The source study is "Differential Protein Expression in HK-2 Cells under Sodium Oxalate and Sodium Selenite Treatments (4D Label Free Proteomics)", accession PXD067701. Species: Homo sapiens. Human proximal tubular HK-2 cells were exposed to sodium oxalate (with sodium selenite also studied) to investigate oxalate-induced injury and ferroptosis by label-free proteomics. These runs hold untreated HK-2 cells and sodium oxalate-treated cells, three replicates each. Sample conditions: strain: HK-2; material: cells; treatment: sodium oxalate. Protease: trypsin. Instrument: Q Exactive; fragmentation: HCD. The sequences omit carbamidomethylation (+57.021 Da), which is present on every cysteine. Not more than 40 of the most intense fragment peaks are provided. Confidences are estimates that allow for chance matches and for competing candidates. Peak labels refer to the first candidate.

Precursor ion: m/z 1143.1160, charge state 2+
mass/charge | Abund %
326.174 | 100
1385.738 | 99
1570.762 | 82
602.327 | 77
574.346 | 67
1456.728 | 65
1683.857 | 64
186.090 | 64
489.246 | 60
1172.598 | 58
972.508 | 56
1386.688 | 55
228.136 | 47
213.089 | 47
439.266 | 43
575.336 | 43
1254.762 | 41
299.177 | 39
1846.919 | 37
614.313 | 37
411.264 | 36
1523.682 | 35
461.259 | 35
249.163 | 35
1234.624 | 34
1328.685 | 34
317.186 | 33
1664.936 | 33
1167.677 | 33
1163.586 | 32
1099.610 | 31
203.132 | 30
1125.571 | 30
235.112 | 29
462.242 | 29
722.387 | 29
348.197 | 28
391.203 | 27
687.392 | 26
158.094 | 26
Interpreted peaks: 722.387 y5, 1172.598 y9, 1328.685 y11, 1456.728 y13, 1570.762 y14, 1683.857 y15, 1846.919 y16, 326.174 b3, 602.327 b5
Proposed peptide: IPDLYLNAGGVTVSYFEWLK
Probability correct: 90%
Could also be: none
PTMs: none
Calculated mass: 2284.1780 Da
Share of listed intensity explained: 30%
Residues the ladder does not order: I1-D3, A8-G9, G10-V11, T12-Y15, F16-K20